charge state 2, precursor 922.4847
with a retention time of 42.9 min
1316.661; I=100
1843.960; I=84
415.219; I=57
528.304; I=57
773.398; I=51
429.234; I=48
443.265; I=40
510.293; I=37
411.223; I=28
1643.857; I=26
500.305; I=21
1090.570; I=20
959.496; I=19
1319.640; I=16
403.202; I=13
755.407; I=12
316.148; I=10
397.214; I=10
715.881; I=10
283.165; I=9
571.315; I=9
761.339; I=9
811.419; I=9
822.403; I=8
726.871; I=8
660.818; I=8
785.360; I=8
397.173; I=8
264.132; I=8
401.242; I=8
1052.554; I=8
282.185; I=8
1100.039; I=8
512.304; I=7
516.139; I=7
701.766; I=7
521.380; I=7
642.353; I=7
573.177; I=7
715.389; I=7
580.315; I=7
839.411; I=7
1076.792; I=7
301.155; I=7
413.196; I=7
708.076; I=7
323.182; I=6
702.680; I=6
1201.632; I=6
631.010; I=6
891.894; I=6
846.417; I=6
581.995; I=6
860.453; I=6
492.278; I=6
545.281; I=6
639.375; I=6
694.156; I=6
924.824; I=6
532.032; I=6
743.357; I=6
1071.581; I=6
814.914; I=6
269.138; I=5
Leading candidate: VTVDLPEGFIMAQPQAK
Confidence: 99%
Elemental formula: C83H134N20O25S; Calculated mass: 1842.9550 Da; Precursor mass error: -0.1 ppm; Explained intensity: 62%; Cleavages seen: 9 of 16; Species: Brucella abortus; Observed mass: 1842.955 Da
Marked peaks: y4 = 443.265, y5 = 571.315, y6 = 642.353, y7 = 773.398, y10 = 1090.570, y12 = 1316.661, y13 2+ = 715.389, y15 = 1643.857, b4 = 415.219, b5 = 528.304, b8 = 811.419, b10 = 1071.581, b3-H2O = 282.185, b4-H2O = 397.214, b5-H2O = 510.293, a5 = 500.305, p = 1843.960, int(TVD) = 316.148, int(TVDL) = 429.234

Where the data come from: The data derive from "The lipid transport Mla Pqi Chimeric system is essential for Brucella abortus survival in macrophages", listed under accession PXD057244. Sample source (organism): Brucella abortus. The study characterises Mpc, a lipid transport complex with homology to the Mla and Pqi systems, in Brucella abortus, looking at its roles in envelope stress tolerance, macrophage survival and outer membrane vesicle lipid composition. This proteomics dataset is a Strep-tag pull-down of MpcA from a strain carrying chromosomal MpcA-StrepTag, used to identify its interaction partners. Experimental condition: material: cell lysate; extract: Strep-tag affinity pull-down of MpcA (MagStrep XT beads). The digestion used trypsin. The mass spectrometer was timsTOF Pro.